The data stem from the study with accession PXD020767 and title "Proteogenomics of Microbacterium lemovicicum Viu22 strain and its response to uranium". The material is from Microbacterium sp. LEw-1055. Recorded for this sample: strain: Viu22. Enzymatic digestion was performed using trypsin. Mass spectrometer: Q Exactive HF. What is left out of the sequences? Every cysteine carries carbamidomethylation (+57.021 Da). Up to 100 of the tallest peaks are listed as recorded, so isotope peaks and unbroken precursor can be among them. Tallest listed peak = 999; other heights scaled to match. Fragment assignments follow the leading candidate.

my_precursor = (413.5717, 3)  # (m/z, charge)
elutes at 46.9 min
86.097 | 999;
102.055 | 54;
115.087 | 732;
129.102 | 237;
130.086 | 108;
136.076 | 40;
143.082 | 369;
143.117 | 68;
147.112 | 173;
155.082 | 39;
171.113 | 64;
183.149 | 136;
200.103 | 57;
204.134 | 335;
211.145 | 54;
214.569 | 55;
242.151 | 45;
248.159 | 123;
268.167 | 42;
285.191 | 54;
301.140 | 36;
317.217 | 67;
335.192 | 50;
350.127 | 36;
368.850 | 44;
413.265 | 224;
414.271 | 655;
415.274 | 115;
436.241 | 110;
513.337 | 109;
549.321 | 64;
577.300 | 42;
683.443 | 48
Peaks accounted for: 86.097 L/I immonium, 102.055 E immonium, 129.102 y1-H2O, 130.086 y1-NH3, 136.076 Y immonium, 147.112 y1, 248.159 y2, 335.192 y3, 436.241 y4, 549.321 y5, 577.300 b5
Leading candidate: KYGVEILTSTK
How sure: high
Mods: none | Elemental formula: C56H95N13O18 | Monoisotopic mass: 1237.6918 Da | Bond coverage: 6 of 10 | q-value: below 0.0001 | Order not shown by the fragments: K1-E5
Looks chimeric with: AAGLVPLGK (2+, m/z 413.26): 143.082 b2, 200.103 b3, 204.134 y2, 317.217 y3, 414.271 y4, 513.337 y5, 683.443 y7